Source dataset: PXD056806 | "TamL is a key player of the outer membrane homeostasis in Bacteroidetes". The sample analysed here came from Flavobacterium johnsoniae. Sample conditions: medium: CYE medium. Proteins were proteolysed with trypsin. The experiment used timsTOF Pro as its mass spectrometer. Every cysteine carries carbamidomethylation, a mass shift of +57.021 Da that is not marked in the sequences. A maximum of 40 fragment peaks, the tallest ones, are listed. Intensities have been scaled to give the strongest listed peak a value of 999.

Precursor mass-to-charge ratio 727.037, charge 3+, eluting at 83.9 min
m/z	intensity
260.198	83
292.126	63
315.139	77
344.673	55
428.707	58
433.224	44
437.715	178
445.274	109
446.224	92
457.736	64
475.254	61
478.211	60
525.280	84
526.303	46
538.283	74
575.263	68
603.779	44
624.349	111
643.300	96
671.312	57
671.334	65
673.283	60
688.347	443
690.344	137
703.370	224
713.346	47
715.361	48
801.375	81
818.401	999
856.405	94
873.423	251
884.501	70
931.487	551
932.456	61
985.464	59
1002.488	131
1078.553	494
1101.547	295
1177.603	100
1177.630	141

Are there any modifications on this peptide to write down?
No modification to report.

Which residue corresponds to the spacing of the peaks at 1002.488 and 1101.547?
A residue mass of 99.068, that of valine (V), matches the observed gap of 99.059.

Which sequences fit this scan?
QYWPIWQVFIDGSNGQLK
Confidence in the match: 0.99

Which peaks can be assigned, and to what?
260.198	y2
292.126	b2
445.274	y4
457.736	y9-17^2+
475.254	int. VFID
478.211	b3
525.280	int. PIWQ
575.263	b4
624.349	int. PIWQV
671.312	b5-17
688.347	b5
703.370	y7
801.375	y8-17
818.401	y8
856.405	b6-18
931.487	y9
985.464	b7-17
1002.488	b7
1078.553	y10
1101.547	b8
1177.630	y11

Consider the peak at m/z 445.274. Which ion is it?
m/z 445.274 corresponds to y4, i.e. the last 4 residues (GQLK), charge 1+.

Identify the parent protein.
Starch-binding associating with outer membrane (SAMN05444388_103165, A0A1M5KPU8), residues 582 to 599.

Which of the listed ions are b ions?
b2, b3, b4, b5, b7 and b8.

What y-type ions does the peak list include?
y2, y4, y7, y8, y9, y10 and y11.